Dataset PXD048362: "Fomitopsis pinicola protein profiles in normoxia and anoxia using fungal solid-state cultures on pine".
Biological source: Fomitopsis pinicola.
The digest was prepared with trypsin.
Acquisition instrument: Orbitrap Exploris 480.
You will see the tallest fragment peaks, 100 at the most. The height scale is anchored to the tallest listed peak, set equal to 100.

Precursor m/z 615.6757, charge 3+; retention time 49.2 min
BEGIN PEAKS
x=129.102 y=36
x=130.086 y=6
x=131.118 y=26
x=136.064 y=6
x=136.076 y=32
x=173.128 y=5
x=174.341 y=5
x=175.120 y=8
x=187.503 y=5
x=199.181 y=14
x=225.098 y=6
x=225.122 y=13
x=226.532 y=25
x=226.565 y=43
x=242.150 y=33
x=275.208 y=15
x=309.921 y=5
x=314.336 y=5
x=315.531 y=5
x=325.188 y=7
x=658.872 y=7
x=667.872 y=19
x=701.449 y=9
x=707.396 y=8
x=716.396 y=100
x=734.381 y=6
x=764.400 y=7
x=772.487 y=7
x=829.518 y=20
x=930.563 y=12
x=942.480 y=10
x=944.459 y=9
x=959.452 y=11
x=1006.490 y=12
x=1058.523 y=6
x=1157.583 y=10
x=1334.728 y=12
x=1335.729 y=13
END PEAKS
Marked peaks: y2 (275.208); y6 (701.449); y7 (772.487); y8 (829.518); y9 (930.563); y13 (1334.728); y13^2 (667.872); y14^2 (716.396); b2 (242.150); y1-18 (129.102); y1-17 (130.086); y13-18^2 (658.872); y14-18^2 (707.396); b2-17 (225.122); b3-18 (325.188); b8-18 (734.381); Y immonium (136.076); y13 M+1 (1335.729)
Putative IDs: {"LQTAPPGSYTGALDVVKK": "90%"}
PTMs: none
Formula: C83H137N21O26
Monoisotopic mass: 1844.0044 Da
Mass error: +0.5 ppm
Intensity explained: 61%
Cleavages seen: 8 of 17
Measured neutral mass: 1844.005 Da